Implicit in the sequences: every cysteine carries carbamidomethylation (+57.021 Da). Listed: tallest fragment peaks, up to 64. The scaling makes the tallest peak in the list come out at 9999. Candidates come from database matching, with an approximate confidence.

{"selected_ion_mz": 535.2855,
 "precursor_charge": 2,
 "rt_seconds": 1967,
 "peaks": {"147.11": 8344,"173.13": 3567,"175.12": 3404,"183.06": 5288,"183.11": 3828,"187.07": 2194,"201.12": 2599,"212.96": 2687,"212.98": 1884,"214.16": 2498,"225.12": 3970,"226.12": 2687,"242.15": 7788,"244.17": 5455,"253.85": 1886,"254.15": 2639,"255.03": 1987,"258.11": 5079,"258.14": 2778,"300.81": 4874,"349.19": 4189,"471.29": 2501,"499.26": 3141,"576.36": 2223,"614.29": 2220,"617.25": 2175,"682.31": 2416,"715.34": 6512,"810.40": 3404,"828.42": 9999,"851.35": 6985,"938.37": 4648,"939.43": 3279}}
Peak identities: 147.11 -> y1; 214.16 -> a2; 225.12 -> b2-NH3; 242.15 -> b2; 499.26 -> y4; 614.29 -> y5; 715.34 -> y6; 810.40 -> y7-H2O; 828.42 -> y7
Peptide matches:
1. IQLTDHTNK (firm, 99%)
PTMs: none; Formula: C45H76N14O16; Calculated mass: 1068.5564 Da; Mass error: +0.1 ppm; Bond coverage: 5 of 8; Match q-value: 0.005; Protein match: Dipeptidyl peptidase 4 (Dpp4, P14740); Position in protein: 435-443; Observed mass: 1068.556 Da; Order not fixed by the main ion series: I1-Q2, H6-N8

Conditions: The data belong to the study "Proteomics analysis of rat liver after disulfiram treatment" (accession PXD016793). The sample originates from Rattus norvegicus. Experimental condition: strain: Sprague-Dawley; material: liver; treatment: none (standard diet alone); dose: 0 mg/kg body weight; medium: standard diet; time: 12 weeks. Protein cleavage by trypsin. Note that the data were acquired on Q Exactive with HCD fragmentation.